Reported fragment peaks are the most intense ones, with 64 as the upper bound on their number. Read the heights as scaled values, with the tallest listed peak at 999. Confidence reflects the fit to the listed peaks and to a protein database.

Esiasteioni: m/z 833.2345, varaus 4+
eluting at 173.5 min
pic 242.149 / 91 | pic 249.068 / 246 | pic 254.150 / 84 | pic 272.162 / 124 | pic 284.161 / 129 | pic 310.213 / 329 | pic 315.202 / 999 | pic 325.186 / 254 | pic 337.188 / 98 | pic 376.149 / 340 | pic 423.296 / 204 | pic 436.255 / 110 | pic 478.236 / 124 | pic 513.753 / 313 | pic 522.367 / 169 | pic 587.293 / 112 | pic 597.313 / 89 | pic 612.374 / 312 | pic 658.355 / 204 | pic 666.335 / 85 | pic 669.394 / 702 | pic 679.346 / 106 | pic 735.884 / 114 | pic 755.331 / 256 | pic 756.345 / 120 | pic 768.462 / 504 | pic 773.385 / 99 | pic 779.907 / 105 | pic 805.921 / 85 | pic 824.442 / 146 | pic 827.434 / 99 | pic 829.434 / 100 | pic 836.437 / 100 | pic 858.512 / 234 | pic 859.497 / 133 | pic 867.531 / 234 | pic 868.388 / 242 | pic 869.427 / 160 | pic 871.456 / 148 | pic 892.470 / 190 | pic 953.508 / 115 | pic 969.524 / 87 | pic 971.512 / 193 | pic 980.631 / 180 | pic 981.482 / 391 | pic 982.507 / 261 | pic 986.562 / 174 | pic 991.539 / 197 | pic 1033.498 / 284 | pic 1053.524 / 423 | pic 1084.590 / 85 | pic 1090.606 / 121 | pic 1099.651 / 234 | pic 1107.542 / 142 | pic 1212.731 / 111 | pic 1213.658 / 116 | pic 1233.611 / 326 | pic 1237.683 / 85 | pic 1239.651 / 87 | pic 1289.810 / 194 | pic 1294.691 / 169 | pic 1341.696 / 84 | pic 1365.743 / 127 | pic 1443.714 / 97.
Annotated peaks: {"y_3": 315.202, "y_6": 612.374, "y_7": 669.394, "y_8": 768.462, "y_9": 867.531, "y_10": 980.631, "y_13": 1289.810, "b_11": 1233.611, "b_18++": 971.512, "b_15-NH3++": 827.434, "int VGP": 254.150, "int LSA": 272.162, "int IVP": 310.213, "int PIN": 325.186, "int PYD": 376.149, "int IVPL": 423.296, "int PLVLV": 522.367, "int PVKDFA": 658.355}
Putative peptide: SLPYDPVKDFAPINLSAIVPLVLVVGPTVPAK, probability 90%
Modified residues: none
Formula: C159H257N35O42
Theoretical neutral mass: 3328.9050 Da
Error: +1.2 ppm
Share of listed intensity explained: 43%
Backbone bonds with an ion: 9 of 31
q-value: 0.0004
Protein: Extra-cytoplasmic solute receptor (bug, Q1LEX8)
Residues whose order the peaks leave open: S1-A11, P12-I18, P20-V22, P27-V29, P30-K32

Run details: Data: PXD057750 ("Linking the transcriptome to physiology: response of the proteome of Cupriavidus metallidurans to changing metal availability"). Species of origin: Cupriavidus metallidurans CH34. The sample: medium: Tris-buffered mineral salt medium with sodium gluconate. Peptides were produced with trypsin as the protease. The instrument was Orbitrap Exploris 480, and the fragmentation method was HCD.